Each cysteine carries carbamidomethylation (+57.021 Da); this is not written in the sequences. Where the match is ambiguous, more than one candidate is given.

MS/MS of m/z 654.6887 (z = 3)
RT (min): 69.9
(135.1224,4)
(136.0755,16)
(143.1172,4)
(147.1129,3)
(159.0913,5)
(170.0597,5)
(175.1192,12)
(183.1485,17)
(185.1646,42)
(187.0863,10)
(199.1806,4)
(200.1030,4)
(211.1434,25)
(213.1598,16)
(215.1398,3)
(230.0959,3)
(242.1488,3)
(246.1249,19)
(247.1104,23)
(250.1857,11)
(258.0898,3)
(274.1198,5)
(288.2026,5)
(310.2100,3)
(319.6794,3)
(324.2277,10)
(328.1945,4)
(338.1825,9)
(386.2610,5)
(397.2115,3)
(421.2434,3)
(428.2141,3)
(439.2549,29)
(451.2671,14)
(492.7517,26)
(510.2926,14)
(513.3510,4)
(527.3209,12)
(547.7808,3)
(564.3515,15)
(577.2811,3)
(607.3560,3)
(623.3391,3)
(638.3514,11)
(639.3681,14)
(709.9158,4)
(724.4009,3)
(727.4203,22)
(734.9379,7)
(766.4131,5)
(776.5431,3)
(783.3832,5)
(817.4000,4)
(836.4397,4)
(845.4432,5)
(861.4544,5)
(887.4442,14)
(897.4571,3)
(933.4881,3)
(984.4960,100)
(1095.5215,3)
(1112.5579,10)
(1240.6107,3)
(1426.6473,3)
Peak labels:
* 136.08 = imm(Y)
* 175.12 = y1
* 183.15 = LP-CO internal
* 185.16 = a2
* 200.10 = AQ internal
* 211.14 = LP internal
* 213.16 = b2
* 230.10 = PC-CO internal
* 258.09 = PC internal
* 310.21 = b3
* 324.23 = LPL internal
* 338.18 = y2
* 428.21 = LDAQ internal
* 439.25 = PLLD internal
* 451.27 = y3
* 492.75 = y7^2
* 510.29 = PLLDA internal
* 564.35 = y4
* 638.35 = PLLDAQ internal
* 727.42 = y5
* 887.44 = y6
* 984.50 = y7
* 1095.52 = y8-NH3
* 1112.56 = y8
* 1240.61 = y9
Possible identities: {"VLPLLDAQQPCYLLYR": "99%"}
Modified residues: only the fixed ones
Chemical formula: C91H144N22O24S
Monoisotopic mass: 1961.0445 Da
Share of listed intensity explained: 66%
Protein: Twinfilin-2 (TWF2, Q6IBS0)
Protein's organism: Homo sapiens
Measured neutral mass: 1961.044 Da
Order taken from the database: V1-L2, L4-A7

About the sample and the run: Organism(s): Homo sapiens. Lysis, acetone precipitation, two-step trypsin digestion, high-pH fractionation into 8 fractions, nano-LC (3 h gradient, C18) on an Orbitrap mass spectrometer, MaxQuant SILAC quantification. The sample: run type: fraction series; material: primary fibroblasts, quiescent; genotype: mixed 1:1: Atg5 knockout and wild type with vector; method: SILAC 13C6 Arg/Lys heavy (wild type) vs light (Atg5-/-), high-pH fractionation, Q Exactive; silac mix: heavy wild type plus vector, light Atg5-/-; fraction: fraction 7. MS/MS fragmentation: HCD.